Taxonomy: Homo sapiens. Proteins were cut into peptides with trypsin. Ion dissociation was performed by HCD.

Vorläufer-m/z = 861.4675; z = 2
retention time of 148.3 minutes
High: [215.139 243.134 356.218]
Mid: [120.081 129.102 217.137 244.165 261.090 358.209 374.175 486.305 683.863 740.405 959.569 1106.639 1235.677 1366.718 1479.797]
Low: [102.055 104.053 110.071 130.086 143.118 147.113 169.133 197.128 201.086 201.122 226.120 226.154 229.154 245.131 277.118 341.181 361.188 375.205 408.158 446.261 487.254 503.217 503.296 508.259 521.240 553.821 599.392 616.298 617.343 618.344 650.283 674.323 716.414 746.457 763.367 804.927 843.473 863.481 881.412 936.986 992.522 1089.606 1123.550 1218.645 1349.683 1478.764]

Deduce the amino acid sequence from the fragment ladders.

At charge 2+, a precursor m/z of 861.4675 gives a neutral mass of 1720.920 Da.

In the y series, reading runs from the C-terminus and begins at water plus a proton (19.018):
y1 147.113: +128.095 = K
y2 244.165: +97.052 = P
y3 358.209: +114.044 = N
y4 486.305: +128.096 = K
y5 599.392: +113.087 = L/I
y6 746.457: +147.065 = F
y8 959.569: +213.112 = a gap that could be G + R, or N + V
y9 1106.639: +147.070 = F
y10 1235.677: +129.038 = E
y11 1366.718: +131.041 = M
y12 1479.797: +113.079 = L/I
Remaining mass between the last y ion and MH+: 242.13 = a gap that could be E + L/I, or K + N

b series (read from the N-terminus; start 1.007, a proton):
b2 243.134: +242.127 = a gap that could be E + L/I, or K + N
b3 356.218: +113.084 = L/I
b4 487.254: +131.036 = M
b5 616.298: +129.044 = E
b6 763.367: +147.069 = F
b? 1123.550: +360.183 = a gap, left open
b? 1478.764: +355.214 = a gap, left open
Mass difference, last b ion to MH+ minus H2O: 225.15 = a gap that could be K + P

That gives [242.127]LMEF[213.112]FLKNPK; these steps do not settle the rest. L is written for L/I.

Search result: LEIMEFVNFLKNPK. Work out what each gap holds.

242.127 = LE (calculated 242.127)
213.112 = VN (calculated 213.111)
Peptide mass: 1720.922 Da (calculated).

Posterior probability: 0.99
Identified fragments:
147.113  y(1)
244.165  y(2)
358.209  y(3)
486.305  y(4)
599.392  y(5)
746.457  y(6)
959.569  y(8)
1106.639  y(9)
553.821  y(9) 2+
1235.677  y(10)
618.344  y(10) 2+
1366.718  y(11)
683.863  y(11) 2+
1479.797  y(12)
740.405  y(12) 2+
804.927  y(13) 2+
243.134  b(2)
356.218  b(3)
487.254  b(4)
616.298  b(5)
763.367  b(6)
1123.550  b(9)
1478.764  b(12)
129.102  y(1)-H2O
130.086  y(1)-NH3
226.154  y(2)-H2O
341.181  y(3)-NH3
843.473  y(7)-NH3
1089.606  y(9)-NH3
1349.683  y(11)-NH3
215.139  a(2)
217.137  int IM-CO
245.131  int IM
261.090  int ME
277.118  int EF
361.188  int FVN
374.175  int EIM
375.205  int NFL
408.158  int MEF
503.217  int EIME
503.296  int NFLK
508.259  int FVNF
521.240  int IMEF
102.055  imm E
104.053  imm M
120.081  imm F